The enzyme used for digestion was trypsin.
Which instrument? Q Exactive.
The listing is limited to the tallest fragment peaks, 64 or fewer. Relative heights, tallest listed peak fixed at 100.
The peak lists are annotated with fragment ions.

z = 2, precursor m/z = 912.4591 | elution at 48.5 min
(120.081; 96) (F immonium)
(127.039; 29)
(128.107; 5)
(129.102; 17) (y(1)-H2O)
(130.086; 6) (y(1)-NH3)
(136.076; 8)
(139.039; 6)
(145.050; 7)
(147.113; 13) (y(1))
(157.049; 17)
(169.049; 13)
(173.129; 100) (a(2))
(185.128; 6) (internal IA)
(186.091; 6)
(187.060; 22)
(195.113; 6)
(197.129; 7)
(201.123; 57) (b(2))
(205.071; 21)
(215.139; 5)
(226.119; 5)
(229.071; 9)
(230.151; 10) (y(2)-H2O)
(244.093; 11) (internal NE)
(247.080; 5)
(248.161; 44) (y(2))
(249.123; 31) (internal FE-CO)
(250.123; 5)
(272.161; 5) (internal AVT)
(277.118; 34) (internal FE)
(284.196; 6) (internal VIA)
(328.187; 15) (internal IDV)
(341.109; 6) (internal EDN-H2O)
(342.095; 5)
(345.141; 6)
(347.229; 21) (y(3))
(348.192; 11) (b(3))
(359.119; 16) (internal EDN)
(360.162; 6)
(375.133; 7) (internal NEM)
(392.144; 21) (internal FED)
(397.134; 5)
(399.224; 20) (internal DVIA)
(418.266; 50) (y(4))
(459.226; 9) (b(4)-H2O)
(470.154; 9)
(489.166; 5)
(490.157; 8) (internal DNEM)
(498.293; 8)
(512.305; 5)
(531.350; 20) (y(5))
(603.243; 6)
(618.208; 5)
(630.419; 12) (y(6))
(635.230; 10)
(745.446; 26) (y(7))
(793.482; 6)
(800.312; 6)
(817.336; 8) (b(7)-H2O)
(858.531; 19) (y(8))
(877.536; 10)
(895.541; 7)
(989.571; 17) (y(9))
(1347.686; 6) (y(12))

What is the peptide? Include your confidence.
SIFEDNEMIDVIAVTK
Estimated probability: 0.99
Other possibilities: none in contention

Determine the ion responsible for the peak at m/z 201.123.
For m/z 201.123, the assignment is b(2): the first 2 residues (SI), charge 1+.

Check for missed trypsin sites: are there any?
Zero.

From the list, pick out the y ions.
y1, y2, y3, y4, y5, y6, y7, y8, y9 and y12.

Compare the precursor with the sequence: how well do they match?
Using the theoretical m/z of 912.4584, one obtains an error of +0.8 ppm.